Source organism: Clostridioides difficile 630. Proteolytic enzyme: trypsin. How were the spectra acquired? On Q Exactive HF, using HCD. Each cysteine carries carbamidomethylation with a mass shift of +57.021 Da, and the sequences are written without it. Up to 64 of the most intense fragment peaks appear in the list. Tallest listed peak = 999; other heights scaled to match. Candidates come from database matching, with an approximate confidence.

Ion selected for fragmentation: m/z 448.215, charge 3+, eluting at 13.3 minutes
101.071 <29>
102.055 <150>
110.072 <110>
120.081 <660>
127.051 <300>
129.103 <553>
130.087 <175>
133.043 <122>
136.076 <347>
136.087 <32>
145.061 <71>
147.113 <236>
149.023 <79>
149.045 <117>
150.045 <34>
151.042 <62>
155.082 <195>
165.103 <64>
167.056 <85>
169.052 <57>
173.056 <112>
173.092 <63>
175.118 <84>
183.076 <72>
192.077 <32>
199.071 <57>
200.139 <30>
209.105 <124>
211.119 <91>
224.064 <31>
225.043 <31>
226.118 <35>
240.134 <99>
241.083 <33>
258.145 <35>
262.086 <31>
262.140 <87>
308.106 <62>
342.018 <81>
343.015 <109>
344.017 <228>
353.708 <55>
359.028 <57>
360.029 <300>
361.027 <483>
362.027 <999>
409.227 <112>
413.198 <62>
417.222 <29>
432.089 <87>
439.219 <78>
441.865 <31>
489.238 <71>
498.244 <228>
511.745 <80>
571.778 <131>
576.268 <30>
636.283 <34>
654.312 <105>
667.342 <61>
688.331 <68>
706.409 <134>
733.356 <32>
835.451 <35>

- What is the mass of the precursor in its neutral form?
  Neutral mass: 1341.623 Da; formula: (m/z − 1.00728) × 3.

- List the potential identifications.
  EAFCESSEKKK, probability 99%

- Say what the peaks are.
  120.081 = immonium F | 129.103 = y1-H2O | 147.113 = y1 | 498.244 = y8^2 | 130.087 = y1-NH3 | 102.055 = a1 | 706.409 = y6 | 571.778 = y9^2 | 133.043 = immonium C(cam) | 409.227 = y7-H2O^2 | 183.076 = b2-H2O | 489.238 = y8-H2O^2 | 173.092 = a2 | 353.708 = y6^2 | 835.451 = y7

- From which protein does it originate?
  Uncharacterized protein (CD630_15810, Q186D6), residues 74 to 84.

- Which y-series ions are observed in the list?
  y1, y6, y7, y8 and y9.